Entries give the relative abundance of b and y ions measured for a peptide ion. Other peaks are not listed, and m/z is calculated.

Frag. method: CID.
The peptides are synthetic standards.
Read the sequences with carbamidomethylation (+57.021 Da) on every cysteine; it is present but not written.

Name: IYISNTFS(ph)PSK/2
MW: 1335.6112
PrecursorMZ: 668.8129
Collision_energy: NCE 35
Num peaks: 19
234.145 2 y2
277.155 53 b2
331.198 15 y3
390.239 13 b3
477.271 7 b4
498.196 15 y4
530.739 11 y9^2
591.314 9 b5
612.271 17 y10^2
645.264 14 y5
692.361 4 b6
746.312 10 y6
839.430 5 b7
860.355 19 y7
947.387 63 y8
1006.428 2 b8
1060.471 100 y9
1190.513 1 b10
1223.534 5 y10

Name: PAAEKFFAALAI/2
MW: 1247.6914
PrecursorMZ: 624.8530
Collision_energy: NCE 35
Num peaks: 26
203.139 6 y2
240.134 2 b3
316.223 4 y3
369.177 7 b4
387.260 2 y4
431.727 2 b8^2
440.768 2 y8^2
458.297 4 y5
467.245 9 b9^2
497.272 6 b5
505.289 3 y9^2
523.787 65 b10^2
540.808 1 y10^2
559.306 100 b11^2
576.327 2 y11^2
605.366 3 y6
644.340 8 b6
752.434 3 y7
791.409 10 b7
862.446 9 b8
880.529 4 y8
933.483 19 b9
1009.572 3 y9
1046.567 26 b10
1080.609 7 y10
1117.604 5 b11

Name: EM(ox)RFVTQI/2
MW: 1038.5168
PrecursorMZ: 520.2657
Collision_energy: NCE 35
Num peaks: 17
260.160 31 y2
277.085 8 b2
340.165 3 b5^2
361.208 38 y3
382.227 19 y6^2
390.689 19 b6^2
433.186 9 b3
454.718 100 b7^2
455.744 46 y7^2
460.277 11 y4
580.255 2 b4
607.345 4 y5
679.323 26 b5
763.446 14 y6
780.371 31 b6
908.429 9 b7
910.482 4 y7

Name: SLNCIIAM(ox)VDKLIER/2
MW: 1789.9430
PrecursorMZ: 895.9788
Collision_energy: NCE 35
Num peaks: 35
304.162 8 y2
315.166 6 b3
417.246 22 y3
436.764 4 y7^2
475.197 14 b4
530.330 29 y4
545.800 6 y9^2
588.281 17 b5
602.342 5 y10^2
631.318 2 b11^2
658.425 100 y5
658.884 31 y11^2
687.860 4 b12^2
701.365 16 b6
738.899 45 y12^2
744.402 6 b13^2
772.402 13 b7
773.452 45 y6
795.921 73 y13^2
808.923 7 b14^2
852.463 42 y14^2
872.520 55 y7
919.438 11 b8
1018.506 13 b9
1019.555 45 y8
1090.593 96 y9
1133.533 17 b10
1203.677 81 y10
1261.628 6 b11
1316.761 19 y11
1374.712 11 b12
1476.791 6 y12
1487.796 10 b13
1590.834 4 y13
1616.839 19 b14

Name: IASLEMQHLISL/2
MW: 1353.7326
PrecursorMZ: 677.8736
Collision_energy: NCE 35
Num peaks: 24
219.134 21 y2
272.160 1 b3
332.218 2 y3
445.302 1 y4
455.726 3 b8^2
512.268 35 b9^2
514.287 3 b5
542.297 2 y9^2
568.810 45 b10^2
582.361 5 y5
585.813 3 y10^2
612.326 63 b11^2
621.332 6 y11^2
645.328 12 b6
710.420 3 y6
773.386 3 b7
841.460 7 y7
910.445 5 b8
970.503 5 y8
1023.529 26 b9
1083.587 1 y9
1136.613 100 b10
1170.619 3 y10
1223.645 1 b11

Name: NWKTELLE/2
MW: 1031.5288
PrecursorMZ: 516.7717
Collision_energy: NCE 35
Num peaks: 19
148.060 9 y1
261.145 27 y2
265.640 2 b4^2
301.130 32 b2
330.161 5 b5^2
366.711 6 y6^2
374.229 8 y3
386.703 11 b6^2
429.224 24 b3
443.245 45 b7^2
459.750 20 y7^2
503.271 17 y4
530.272 4 b4
604.319 13 y5
659.315 9 b5
732.414 100 y6
772.399 46 b6
885.483 79 b7
918.493 3 y7